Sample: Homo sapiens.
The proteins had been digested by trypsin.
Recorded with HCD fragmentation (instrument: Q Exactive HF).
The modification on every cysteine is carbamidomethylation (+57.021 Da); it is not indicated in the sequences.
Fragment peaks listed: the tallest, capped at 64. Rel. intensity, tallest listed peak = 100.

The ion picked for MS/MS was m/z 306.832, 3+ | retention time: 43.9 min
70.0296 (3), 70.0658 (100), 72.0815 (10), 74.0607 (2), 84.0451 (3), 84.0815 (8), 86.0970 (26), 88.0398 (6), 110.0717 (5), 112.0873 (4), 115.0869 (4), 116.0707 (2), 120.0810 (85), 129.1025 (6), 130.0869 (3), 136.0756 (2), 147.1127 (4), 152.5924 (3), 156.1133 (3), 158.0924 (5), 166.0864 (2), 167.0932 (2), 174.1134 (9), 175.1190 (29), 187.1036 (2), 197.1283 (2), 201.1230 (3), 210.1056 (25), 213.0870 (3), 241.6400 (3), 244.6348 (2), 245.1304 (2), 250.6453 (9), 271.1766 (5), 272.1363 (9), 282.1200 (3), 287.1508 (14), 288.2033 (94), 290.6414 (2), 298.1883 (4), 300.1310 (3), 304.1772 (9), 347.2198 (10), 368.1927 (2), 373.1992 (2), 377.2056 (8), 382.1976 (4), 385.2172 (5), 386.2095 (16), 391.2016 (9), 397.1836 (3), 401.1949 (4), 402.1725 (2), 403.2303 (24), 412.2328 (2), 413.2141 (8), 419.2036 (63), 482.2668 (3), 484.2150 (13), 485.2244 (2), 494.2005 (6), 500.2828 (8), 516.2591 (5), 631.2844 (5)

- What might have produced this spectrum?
  FRDPDLR (near certain)

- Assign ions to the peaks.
  immonium P 70.07
immonium L/I 86.10
immonium D 88.04
immonium R-NH3 112.09
immonium F 120.08
b2++ 152.59
y1-NH3 158.09
y1 175.12
b3++ 210.11
int(DP) 213.09
y4-H2O++ 241.64
y4++ 250.65
y2-NH3 271.18
int(RD) 272.14
b2-NH3 287.15
y2 288.20
b2 304.18
y6-H2O++ 377.21
y3-H2O 385.22
y6++ 386.21
b3-H2O 401.19
y3 403.23
b3 419.20
int(RDPD) 484.22
y4 500.28
b4 516.26
b5 631.28